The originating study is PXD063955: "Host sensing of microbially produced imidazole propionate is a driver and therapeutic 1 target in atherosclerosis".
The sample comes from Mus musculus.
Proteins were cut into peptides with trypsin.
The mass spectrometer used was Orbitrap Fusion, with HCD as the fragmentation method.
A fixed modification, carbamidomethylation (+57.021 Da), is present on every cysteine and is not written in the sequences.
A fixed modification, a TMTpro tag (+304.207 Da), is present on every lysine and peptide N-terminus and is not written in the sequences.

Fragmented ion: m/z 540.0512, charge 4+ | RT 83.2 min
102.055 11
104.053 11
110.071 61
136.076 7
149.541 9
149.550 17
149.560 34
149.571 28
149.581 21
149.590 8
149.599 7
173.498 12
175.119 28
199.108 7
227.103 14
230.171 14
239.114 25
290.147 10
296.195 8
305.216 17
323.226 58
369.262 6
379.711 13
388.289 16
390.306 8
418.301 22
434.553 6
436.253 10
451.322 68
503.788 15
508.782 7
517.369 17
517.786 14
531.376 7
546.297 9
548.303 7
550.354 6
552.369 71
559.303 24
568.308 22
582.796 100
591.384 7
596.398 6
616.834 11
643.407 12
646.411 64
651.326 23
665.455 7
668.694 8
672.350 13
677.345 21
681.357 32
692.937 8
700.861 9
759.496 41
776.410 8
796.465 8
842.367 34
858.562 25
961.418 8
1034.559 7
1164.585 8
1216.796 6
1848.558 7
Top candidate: THNTLYTPEMLTK, high, 99%
PTMs: only the fixed ones
Precursor error: -1.8 ppm
Intensity explained: 33%
Cleavages seen: 9 of 12
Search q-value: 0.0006
Source protein: Exportin-5 (Xpo5, Q924C1)
Order taken from the database: T1-T4
Identified fragments: y1 +K = 451.322; y2 +T = 552.369; y3 +L = 665.455; b4(2+) = 379.711; b5(2+) +L = 436.253; b6 +Y = 1034.559; b6(2+) = 517.786; b7(2+) +T = 568.308; b8(2+) +P = 616.834; b9(2+) +E = 681.357; b6-H2O(2+) = 508.782; b7-H2O(2+) = 559.303; b9-H2O(2+) = 672.350; immonium E = 102.055; immonium M = 104.053; immonium H = 110.071; immonium Y = 136.076; tag ion = 305.216